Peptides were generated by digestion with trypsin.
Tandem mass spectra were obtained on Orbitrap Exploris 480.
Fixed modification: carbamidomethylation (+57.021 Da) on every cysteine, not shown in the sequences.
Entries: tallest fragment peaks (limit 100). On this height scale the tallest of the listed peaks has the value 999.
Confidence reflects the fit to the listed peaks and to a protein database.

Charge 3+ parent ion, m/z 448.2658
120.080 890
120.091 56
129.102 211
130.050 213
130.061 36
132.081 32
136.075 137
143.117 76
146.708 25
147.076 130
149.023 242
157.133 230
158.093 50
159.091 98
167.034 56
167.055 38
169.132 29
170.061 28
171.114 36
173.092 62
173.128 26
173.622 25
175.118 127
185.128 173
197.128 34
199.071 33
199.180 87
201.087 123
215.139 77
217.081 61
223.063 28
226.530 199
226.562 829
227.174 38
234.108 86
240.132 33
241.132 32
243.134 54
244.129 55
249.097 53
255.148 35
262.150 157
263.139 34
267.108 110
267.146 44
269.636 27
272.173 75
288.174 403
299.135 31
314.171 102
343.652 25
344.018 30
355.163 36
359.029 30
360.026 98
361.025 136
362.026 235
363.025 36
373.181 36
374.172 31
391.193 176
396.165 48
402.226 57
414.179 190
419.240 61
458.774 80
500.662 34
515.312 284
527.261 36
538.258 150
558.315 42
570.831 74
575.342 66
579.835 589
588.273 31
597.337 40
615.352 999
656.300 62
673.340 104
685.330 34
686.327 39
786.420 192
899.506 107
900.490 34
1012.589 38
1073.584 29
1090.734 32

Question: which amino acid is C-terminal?
Arginine, i.e. R.

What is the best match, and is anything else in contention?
{"IAELIIDRFPR": "firm"}

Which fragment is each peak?
y(10)++ 615.352; imm(F) 120.080; y(9)++ 579.835; y(4)++ 288.174; y(8)++ 515.312; a(2) 157.133; y(6)-NH3 786.420; b(2) 185.128; y(1) 175.118; int AE 201.087; y(7)-NH3 899.506; y(5)-NH3 673.340; b(3) 314.171; int LI-CO 199.180; y(7)++ 458.774; int EL-CO 215.139; y(2) 272.173; y(9)-H2O++ 570.831; y(4) 575.342; int AE-CO 173.092; y(3) 419.240; y(6)++ 402.226; int EL 243.134; y(1)-NH3 158.093; y(4)-NH3 558.315; y(8)-NH3 1012.589; int LI 227.174; y(2)-NH3 255.148

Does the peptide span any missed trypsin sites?
1 skipped, after R8.

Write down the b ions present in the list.
b2 and b3.

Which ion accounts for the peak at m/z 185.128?
The signal at m/z 185.128 corresponds to b(2), namely the first 2 residues (IA), charge 1+.

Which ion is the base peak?
At m/z 615.352 the ion is y(10)++, which denotes the last 10 residues (AELIIDRFPR), charge 2+.